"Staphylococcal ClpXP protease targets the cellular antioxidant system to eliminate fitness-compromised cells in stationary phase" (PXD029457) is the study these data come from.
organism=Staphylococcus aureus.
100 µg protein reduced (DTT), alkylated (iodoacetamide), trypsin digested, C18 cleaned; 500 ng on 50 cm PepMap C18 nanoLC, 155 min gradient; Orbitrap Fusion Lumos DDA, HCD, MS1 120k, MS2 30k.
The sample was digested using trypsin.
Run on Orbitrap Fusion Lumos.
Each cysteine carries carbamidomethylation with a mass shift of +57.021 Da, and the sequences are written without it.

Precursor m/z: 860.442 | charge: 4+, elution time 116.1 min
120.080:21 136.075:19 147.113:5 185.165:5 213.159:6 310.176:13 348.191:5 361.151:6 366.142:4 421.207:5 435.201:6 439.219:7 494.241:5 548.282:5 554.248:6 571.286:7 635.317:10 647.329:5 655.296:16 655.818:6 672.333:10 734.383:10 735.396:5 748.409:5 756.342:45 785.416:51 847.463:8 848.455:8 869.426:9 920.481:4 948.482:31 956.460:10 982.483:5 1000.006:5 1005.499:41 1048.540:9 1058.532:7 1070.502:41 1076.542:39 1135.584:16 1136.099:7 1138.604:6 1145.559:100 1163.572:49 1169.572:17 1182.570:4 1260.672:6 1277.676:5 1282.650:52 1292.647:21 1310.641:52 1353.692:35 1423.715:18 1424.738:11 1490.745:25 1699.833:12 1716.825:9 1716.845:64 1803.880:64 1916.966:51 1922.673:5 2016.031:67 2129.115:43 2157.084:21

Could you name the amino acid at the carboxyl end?
Lysine, i.e. K.

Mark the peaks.
147.113 (y1 +K) | 310.176 (y2 +Y) | 439.219 (y3 +E) | 554.248 (y4 +D) | 655.296 (y5 +T) | 756.342 (y6 +T) | 869.426 (y7 +I) | 956.460 (y8 +S) | 1070.502 (y9 +N) | 1169.572 (y10 +V) | 1282.650 (y11 +L) | 1353.692 (y12 +A) | 1490.745 (y13 +H) | 1716.845 (y15 +PE) | 1803.880 (y16 +S) | 1916.966 (y17 +L) | 2016.031 (y18 +V) | 2129.115 (y19 +L) | 1138.604 (y20^2+ +F) | 571.286 (b5) | 672.333 (b6 +T) | 785.416 (b7 +I) | 948.482 (b8 +Y) | 1005.499 (b9 +G) | 1076.542 (b10 +A) | 1163.572 (b11 +S) | 1310.641 (b12 +F) | 655.818 (b12^2+) | 1423.715 (b13 +L) | 2157.084 (b20) | 1135.584 (b21^2+ +L) | 421.207 (y3-H2O) | 1699.833 (y15-NH3) | 1000.006 (y18-NH3^2+) | 1058.532 (b10-H2O) | 1145.559 (b11-H2O) | 920.481 (a8) | 1048.540 (a10) | 185.165 (int. LV-CO) | 213.159 (int. LV) | 348.191 (int. SFL) | 435.201 (int. PEHA) | 548.282 (int. PEHAL) | 120.080 (Imm-F) | 136.075 (Imm-Y)

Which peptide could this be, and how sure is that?
TTRPDTIYGASFLVLSPEHALVNSITTDEYK
P(correct): 99%

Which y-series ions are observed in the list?
y1, y2, y3, y4, y5, y6, y7, y8, y9, y10, y11, y12, y13, y15, y16, y17, y18, y19 and y20.